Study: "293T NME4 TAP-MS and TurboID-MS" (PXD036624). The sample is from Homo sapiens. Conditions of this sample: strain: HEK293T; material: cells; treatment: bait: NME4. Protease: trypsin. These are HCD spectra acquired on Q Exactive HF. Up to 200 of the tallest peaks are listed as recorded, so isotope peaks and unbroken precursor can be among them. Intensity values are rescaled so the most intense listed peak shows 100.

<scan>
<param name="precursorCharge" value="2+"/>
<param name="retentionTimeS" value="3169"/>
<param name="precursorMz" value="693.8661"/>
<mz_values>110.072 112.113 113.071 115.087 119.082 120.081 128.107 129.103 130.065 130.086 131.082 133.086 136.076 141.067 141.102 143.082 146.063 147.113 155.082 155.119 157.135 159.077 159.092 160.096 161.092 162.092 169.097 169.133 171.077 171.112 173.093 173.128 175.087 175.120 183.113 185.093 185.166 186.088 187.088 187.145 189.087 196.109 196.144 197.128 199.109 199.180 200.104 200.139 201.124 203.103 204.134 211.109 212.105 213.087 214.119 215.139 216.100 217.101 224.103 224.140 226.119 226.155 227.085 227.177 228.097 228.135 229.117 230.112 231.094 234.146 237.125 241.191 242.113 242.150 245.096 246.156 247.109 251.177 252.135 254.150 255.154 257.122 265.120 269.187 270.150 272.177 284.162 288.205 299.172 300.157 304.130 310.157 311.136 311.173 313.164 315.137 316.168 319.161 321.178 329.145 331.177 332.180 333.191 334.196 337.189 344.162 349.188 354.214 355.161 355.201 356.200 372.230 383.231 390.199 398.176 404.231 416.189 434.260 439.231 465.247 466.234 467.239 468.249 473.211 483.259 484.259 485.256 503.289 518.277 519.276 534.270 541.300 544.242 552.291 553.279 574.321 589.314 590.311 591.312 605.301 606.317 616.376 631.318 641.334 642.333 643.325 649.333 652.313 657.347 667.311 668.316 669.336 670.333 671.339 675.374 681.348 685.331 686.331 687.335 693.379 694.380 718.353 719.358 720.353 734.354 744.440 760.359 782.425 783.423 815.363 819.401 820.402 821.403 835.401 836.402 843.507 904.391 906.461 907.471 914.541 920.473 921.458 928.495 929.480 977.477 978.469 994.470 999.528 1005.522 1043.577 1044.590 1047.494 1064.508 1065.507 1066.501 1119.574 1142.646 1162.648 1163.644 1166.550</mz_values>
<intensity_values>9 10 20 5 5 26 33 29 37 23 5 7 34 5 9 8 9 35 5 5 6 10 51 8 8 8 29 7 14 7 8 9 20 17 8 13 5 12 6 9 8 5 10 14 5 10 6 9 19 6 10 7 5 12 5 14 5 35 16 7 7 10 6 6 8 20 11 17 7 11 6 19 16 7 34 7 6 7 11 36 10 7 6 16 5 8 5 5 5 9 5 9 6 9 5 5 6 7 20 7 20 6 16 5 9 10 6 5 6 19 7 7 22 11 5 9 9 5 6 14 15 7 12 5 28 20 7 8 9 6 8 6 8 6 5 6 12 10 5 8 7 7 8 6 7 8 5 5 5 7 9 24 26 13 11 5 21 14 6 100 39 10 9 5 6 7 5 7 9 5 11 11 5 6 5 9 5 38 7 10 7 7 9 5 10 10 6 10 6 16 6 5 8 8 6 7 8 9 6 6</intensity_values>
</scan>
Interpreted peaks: 147.11 -> y1+, 217.10 -> a2+, 245.10 -> b2+, 129.10 -> y1-H2O+, 130.09 -> y1-NH3+, 1043.58 -> y10+, 390.20 -> y4+, 344.16 -> b3+, 204.13 -> y2+, 914.54 -> y9+, 843.51 -> y8+, 1142.65 -> y11+, 544.24 -> b5+, 503.29 -> y5+, 643.33 -> b6+, 319.16 -> y3+, 616.38 -> y6+, 316.17 -> a3+, 227.09 -> b2-H2O+, 473.21 -> b4+
Sequences that fit:
#1 [Acetyl]-AMVEAVQLIADGK, probability 85%
Mods: acetylation on the N-terminus
Chemical formula: C60H103N15O20S
Theoretical neutral mass: 1385.7225 Da
Explained intensity: 13%
Bond coverage: 11 of 12
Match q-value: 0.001
Protein's organism: Homo sapiens